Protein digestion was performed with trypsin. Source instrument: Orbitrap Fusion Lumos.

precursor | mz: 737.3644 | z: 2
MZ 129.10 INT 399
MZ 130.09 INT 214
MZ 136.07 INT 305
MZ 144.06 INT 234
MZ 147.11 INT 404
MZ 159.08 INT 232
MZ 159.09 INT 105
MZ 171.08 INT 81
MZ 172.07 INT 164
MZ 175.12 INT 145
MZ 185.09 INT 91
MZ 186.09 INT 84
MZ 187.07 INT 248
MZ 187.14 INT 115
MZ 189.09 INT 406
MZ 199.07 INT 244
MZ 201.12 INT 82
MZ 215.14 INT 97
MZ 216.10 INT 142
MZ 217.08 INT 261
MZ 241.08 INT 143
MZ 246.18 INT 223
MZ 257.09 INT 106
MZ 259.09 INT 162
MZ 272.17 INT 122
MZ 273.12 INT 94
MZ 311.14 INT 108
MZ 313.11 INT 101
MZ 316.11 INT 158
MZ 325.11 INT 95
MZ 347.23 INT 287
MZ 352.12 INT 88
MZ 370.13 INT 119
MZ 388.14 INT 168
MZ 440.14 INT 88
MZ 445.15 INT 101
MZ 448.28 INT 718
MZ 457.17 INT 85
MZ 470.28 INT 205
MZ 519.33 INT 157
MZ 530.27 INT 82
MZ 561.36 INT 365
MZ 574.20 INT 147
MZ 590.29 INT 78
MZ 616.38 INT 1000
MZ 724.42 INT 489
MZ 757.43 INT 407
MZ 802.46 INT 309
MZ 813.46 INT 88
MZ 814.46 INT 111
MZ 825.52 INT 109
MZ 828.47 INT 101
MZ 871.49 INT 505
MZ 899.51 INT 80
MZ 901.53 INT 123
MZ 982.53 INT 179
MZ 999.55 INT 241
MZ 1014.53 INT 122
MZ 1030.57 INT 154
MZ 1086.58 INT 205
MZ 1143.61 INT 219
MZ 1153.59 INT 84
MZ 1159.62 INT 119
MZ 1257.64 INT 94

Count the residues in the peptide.
A total of 13 residues.

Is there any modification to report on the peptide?
No.

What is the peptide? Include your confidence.
DTNGSQFYITTVK
Probability: 0.99

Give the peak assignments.
448.28  y4
871.49  y7
724.42  y6
189.09  a2
147.11  y1
129.10  y1-H2O
561.36  y5
136.07  imm(Y)
347.23  y3
217.08  b2
199.07  b2-H2O
999.55  y8
246.18  y2
1143.61  y10
130.09  y1-NH3
1086.58  y9
982.53  y8-NH3
388.14  b4
172.07  int(NG)
216.10  int(TN)
187.14  int(IT-CO)
311.14  int(FY)
313.11  b3-H2O
215.14  int(IT)
1257.64  y11
273.12  int(TNG)
457.17  b5-H2O
201.12  int(TV)

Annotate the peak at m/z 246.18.
The ion y2 accounts for m/z 246.18: the last 2 residues (VK), charge 1+.

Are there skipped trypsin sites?
None were missed.